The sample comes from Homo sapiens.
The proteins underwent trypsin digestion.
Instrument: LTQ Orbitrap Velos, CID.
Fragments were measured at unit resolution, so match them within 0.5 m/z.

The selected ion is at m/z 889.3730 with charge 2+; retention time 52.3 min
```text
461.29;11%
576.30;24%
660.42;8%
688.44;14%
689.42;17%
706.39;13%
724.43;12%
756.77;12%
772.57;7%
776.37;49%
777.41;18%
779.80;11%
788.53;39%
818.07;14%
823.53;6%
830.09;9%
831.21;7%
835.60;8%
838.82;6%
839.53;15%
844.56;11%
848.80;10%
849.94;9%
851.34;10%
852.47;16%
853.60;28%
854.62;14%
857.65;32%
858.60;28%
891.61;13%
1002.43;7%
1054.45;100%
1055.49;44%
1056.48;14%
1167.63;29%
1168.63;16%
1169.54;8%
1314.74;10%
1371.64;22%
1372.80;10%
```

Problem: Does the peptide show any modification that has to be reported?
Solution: Yes. Reportable: oxidation on M6 and phosphorylation on Y13.

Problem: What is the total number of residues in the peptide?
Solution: Number of residues: 15.

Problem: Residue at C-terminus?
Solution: Lysine (K).

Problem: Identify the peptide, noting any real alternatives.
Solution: TTGFGM(ox)IYDSLDY(ph)AK (confidence 99%)

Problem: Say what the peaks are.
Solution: y8 1054.45; y6 776.37; y8 M+1 1055.49; y13^2 788.53; y9 1167.63; y4 576.30; y11 1371.64; y6 M+1 777.41; y5 689.42; y9 M+1 1168.63; b7-H2O 706.39; b7 724.43; y3 461.29; y10 1314.74; y11 M+1 1372.80; y14-H2O^2 830.09; b9 1002.43; y14^2 838.82